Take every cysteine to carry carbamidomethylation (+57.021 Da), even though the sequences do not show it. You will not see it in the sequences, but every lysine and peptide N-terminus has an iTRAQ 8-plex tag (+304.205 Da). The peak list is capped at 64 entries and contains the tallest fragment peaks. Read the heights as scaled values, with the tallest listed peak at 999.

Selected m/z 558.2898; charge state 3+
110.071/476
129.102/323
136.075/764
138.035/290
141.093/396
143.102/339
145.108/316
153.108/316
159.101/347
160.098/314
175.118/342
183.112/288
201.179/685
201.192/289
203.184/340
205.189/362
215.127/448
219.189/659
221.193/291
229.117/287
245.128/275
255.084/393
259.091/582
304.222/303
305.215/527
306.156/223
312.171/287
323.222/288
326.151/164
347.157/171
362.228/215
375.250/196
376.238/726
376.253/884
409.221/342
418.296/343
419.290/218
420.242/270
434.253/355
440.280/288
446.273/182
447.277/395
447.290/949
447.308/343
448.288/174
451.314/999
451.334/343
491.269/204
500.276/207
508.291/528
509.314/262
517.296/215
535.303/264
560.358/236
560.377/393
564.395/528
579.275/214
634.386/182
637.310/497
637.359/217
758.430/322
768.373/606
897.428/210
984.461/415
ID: AAIESEMEVFSR (99%)
Modified residues: only the fixed ones | Error: +1.8 ppm | Cleavages seen: 9 of 11 | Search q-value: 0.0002 | Precursor neutral mass: 1671.848 Da | Residues the ladder does not order: M7-E8, F10-S11
Peak identities: {"175.118": "y1", "245.128": "y2-NH3", "305.215": "cleaved tag", "376.253": "b1", "409.221": "y3", "419.290": "a2", "447.290": "b2", "491.269": "y4-NH3", "508.291": "y4", "560.377": "b3", "758.430": "b5-H2O", "768.373": "y6", "897.428": "y7", "984.461": "y8"}

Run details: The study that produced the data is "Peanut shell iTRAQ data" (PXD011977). Biological source: Arachis hypogaea. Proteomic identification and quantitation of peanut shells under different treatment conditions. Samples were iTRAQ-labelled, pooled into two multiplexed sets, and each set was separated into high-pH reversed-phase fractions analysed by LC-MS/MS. Sample details: run type: fraction series; material: shell; extract: high-pH reversed-phase peptide fraction; itraq channels: mixed treatment conditions. Protease used: trypsin. Mass spectrometer used: TripleTOF 5600.